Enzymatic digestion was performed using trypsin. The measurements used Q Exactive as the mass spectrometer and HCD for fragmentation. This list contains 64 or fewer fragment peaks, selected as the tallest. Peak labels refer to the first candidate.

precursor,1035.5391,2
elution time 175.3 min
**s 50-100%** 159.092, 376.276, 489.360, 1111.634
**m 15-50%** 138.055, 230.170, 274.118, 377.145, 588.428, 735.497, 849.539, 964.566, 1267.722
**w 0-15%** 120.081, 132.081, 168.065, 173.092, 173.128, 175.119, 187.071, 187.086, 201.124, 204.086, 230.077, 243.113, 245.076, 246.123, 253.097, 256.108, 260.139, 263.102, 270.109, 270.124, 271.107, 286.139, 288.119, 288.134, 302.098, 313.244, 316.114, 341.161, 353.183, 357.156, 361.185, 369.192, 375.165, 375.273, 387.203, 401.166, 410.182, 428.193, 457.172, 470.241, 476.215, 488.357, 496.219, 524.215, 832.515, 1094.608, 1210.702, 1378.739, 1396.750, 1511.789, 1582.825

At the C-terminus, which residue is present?
Lysine (K).

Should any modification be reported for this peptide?
Yes: a TMT 6/10/11-plex tag on K16.

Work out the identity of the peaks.
y1 376.276
y2 489.360
y3 588.428
y4 735.497
y5 849.539
y6 964.566
y7 1111.634
y8 1210.702
y9 1267.722
y11 1511.789
y12 1582.825
b2 201.124
b3 387.203
y5-NH3 832.515
y7-NH3 1094.608
b3-H2O 369.192
b4-H2O 470.241
a2 173.128
int TA 173.092
int AD 187.071
int DN 230.077
int DE 245.076
int SW-CO 246.123
int SW-H2O 256.108
int WT-CO 260.139
int FD 263.102
int TAD-H2O 270.109
int WT-H2O 270.124
int SW 274.118
int EGV 286.139
int TAD 288.119
int WT 288.134
int DEG 302.098
int ADE 316.114
int SWT-H2O 357.156
int NFV 361.185
int SWT 375.165
int FDN 377.145
int DEGV 401.166
int VFDN 476.215
int FDNF 524.215
imm. F 120.081
imm. W 159.092
tag ion 230.170

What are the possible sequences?
LSWTADEGVFDNFVLK(tmt)
Match confidence: very strong, 99%

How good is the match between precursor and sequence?
Calculated m/z 1035.5409 implies an error of -1.7 ppm.

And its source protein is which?
Tenascin (TNC, P24821), residues 1638 to 1653.

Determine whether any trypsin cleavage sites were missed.
The peptide contains none.

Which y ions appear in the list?
y1, y2, y3, y4, y5, y6, y7, y8, y9, y11 and y12.